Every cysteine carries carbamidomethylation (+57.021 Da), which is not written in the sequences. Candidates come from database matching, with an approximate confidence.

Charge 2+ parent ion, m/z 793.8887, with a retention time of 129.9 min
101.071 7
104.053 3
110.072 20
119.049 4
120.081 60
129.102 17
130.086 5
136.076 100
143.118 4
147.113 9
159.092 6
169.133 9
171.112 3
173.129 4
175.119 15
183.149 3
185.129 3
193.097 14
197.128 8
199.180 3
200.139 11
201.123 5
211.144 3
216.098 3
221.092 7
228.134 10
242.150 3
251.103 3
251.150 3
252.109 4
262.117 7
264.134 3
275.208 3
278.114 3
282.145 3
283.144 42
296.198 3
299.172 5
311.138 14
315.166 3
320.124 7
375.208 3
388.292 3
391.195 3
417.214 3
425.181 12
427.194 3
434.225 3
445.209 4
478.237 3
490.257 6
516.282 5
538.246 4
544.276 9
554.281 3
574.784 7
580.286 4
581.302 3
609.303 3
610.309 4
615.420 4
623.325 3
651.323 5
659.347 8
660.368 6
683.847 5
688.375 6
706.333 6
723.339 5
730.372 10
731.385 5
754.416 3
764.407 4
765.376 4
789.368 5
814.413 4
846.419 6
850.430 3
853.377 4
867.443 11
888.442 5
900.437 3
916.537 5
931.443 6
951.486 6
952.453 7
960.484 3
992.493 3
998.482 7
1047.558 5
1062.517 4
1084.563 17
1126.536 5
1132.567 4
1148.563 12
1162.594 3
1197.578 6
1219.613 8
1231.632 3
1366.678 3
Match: GYFGDMWDNILKK
Chance of being right: 99%
Other possibilities: none close
Modified residues: none
Chemical formula: C74H107N17O20S
Calculated monoisotopic mass: 1585.7599 Da
Bond coverage: 9 of 12
Protein match: Fatty-acid amide hydrolase 1 (Faah, O08914)
Taxon: Mus musculus
Measured neutral mass: 1585.763 Da
Residues whose order the peaks leave open: M6-D8, N9-I10
Interpreted peaks: 104.053 -> imm(M), 120.081 -> imm(F), 129.102 -> y1-H2O, 130.086 -> y1-NH3, 136.076 -> imm(Y), 147.113 -> y1, 159.092 -> imm(W), 193.097 -> a2, 221.092 -> b2, 275.208 -> y2, 320.124 -> int FGD, 388.292 -> y3, 425.181 -> b4, 610.309 -> y10²⁺, 615.420 -> y5, 683.847 -> y11²⁺, 765.376 -> y12²⁺, 1047.558 -> y8, 1162.594 -> y9, 1219.613 -> y10, 1366.678 -> y11
Probable co-eluting peptide: YSGGLPLPPSYVPVVM[+15.9949]SELSDR, 3+, precursor 793.74. Ions: 175.119 -> y1, 251.103 -> b2, 706.333 -> y6, 853.377 -> y7, 1132.567 -> b11, 1148.563 -> y10, 1231.632 -> b12

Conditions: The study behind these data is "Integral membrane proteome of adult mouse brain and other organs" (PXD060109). Origin (species): Mus musculus. The digestion used trypsin.